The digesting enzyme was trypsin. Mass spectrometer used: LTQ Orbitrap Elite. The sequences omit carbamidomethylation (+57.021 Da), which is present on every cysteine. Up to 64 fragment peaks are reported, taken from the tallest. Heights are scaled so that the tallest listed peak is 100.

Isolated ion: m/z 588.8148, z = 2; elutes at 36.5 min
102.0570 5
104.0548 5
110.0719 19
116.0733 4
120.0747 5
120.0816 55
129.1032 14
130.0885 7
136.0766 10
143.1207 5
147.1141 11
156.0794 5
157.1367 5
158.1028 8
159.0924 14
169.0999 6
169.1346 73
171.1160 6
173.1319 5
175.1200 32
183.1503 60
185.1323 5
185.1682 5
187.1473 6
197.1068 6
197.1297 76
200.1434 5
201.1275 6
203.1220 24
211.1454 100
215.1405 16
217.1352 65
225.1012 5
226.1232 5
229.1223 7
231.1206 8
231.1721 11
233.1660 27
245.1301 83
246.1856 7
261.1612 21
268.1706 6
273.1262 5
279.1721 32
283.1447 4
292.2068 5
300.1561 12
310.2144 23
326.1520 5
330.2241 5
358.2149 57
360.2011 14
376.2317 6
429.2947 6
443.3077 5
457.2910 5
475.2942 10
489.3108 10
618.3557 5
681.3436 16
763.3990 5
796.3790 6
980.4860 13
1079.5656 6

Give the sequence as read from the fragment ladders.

Precursor m/z 588.8148 at 2+ works out to 1175.615 Da neutral mass.

Reading the y ions from the C-terminus, with water plus a proton (19.018) as the start:
y1 175.1200: +156.1022 = R
y? 681.3436: +506.2236 = unidentified residues
y? 796.3790: +115.0354 = D
y? 980.4860: +184.1070 = perhaps A + L/I (order unknown)
y? 1079.5656: +99.0796 = V
Interval from the last y ion to the full peptide (MH+): 97.06 = P

With a proton (1.007) as the starting point, the b ladder from the N-terminus reads:
b2 197.1297: +196.1224 = perhaps P + V (order unknown)
b3 268.1706: +71.0409 = A

Between the cleavages of b 268.1706 and y 796.3790, by the precursor mass: 113.08 = L/I

Together the steps give PVALD<506.2236>R, with each open stretch written as its mass. L is written for L/I.

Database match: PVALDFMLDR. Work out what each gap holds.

506.2236: FMLD, 506.220 by calculation
Peptide mass: 1175.601 Da (calculated).

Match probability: 99%
Peaks accounted for:
  104.0548 imm. M
  120.0816 imm. F
  169.1346 a2+
  175.1200 y1+
  197.1297 b2+
  268.1706 b3+
  273.1262 y2-NH3+
  300.1561 ALD internal
  681.3436 y5+
  796.3790 y6+
  980.4860 y8+
  1079.5656 y9+